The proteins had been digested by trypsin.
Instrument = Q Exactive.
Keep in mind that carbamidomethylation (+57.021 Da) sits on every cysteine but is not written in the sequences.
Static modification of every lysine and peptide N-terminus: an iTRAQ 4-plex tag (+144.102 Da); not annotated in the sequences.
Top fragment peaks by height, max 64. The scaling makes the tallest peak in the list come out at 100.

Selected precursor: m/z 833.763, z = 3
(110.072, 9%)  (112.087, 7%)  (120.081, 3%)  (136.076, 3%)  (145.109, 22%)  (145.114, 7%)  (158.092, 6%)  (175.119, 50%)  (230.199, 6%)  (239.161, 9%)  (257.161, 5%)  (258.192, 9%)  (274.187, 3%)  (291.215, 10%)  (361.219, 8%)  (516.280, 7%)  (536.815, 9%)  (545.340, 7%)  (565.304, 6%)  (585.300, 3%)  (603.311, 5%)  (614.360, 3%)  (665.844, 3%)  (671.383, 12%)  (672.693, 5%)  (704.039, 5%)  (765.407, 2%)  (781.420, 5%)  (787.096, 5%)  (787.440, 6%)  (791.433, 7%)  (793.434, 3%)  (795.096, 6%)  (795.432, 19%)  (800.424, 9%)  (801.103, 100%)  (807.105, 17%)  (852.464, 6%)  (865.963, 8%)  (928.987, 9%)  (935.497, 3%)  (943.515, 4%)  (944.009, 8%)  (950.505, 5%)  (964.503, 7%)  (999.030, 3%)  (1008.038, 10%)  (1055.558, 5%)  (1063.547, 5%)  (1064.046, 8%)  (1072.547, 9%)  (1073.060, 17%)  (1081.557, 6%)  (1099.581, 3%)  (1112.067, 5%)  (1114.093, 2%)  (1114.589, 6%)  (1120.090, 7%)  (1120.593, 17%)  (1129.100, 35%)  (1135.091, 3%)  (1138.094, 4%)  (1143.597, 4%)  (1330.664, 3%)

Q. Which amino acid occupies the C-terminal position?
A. Arginine (R).

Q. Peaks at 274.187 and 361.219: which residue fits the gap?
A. Here the gap is 87.032, a match for serine (S) with its residue mass of 87.032.

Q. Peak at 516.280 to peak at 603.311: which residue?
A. The gap equals 87.031 and corresponds to serine (S), which has a residue mass of 87.032.

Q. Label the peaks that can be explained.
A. 112.087 is R-NH3 immonium, 145.109 is tag ion, 158.092 is y1-NH3, 175.119 is y1, 230.199 is a1, 257.161 is y2-NH3, 258.192 is b1, 274.187 is y2, 361.219 is y3, 516.280 is b3, 536.815 is y9-H3PO4^2, 545.340 is y5, 565.304 is b8^2, 585.300 is b4-H2O, 603.311 is b4, 614.360 is y6-H3PO4, 671.383 is y7-H3PO4, 765.407 is y13-H3PO4^2, 800.424 is y8-H3PO4, 801.103 is p-H3PO4^3, 865.963 is b12^2, 928.987 is b14-H3PO4^2, 943.515 is y16-H3PO4^2, 944.009 is y16-H3PO4^2 13C, 964.503 is b15-H3PO4^2, 1008.038 is y17-H3PO4^2, 1114.093 is b18-H3PO4^2, 1114.589 is b18-H3PO4^2 13C

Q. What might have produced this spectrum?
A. LEESLREQAEKEGS[Phospho]ALSVR, probability 99%

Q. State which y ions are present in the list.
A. y1, y2, y3 and y5.